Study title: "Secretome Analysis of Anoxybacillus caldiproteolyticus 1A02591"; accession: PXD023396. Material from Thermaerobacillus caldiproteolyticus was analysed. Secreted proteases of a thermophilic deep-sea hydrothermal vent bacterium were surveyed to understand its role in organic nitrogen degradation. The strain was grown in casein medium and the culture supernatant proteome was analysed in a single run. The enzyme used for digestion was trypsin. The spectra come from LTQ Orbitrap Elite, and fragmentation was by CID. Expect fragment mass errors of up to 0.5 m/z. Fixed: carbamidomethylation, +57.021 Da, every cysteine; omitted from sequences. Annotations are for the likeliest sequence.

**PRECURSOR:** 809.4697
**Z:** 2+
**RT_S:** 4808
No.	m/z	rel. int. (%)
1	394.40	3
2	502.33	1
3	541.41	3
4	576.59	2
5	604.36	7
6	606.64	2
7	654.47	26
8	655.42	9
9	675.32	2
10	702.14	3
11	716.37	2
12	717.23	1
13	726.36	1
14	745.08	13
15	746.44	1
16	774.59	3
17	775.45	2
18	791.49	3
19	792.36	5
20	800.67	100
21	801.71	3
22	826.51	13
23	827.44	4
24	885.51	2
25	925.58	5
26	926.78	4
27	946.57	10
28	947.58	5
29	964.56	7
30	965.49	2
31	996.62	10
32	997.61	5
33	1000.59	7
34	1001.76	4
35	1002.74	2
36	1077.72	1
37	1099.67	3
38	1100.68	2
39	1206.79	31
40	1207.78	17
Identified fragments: 541.41 y5, 654.47 y6, 826.51 y8, 925.58 y9, 996.62 y10, 1206.79 y12, 745.08 y15++, 792.36 b8, 964.56 b10, 1077.72 b11, 604.36 b6-H2O, 675.32 b7-H2O, 774.59 b8-H2O, 946.57 b10-H2O, 800.67 parent-H2O++, 655.42 y6 iso1, 827.44 y8 iso1, 926.78 y9 iso1, 965.49 b10 iso1, 997.61 y10 iso1, 1207.78 y12 iso1
Leading candidate: EGPKPIAVGDLPVAVR
Probability: 99%
PTMs: none; Formula: C73H124N20O21; Explained intensity: 85%; Bond coverage: 7 of 15; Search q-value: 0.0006; Protein's organism: Thermaerobacillus caldiproteolyticus; Residues whose order the peaks leave open: G2-K4, P5-I6, G9-D10, P12-R16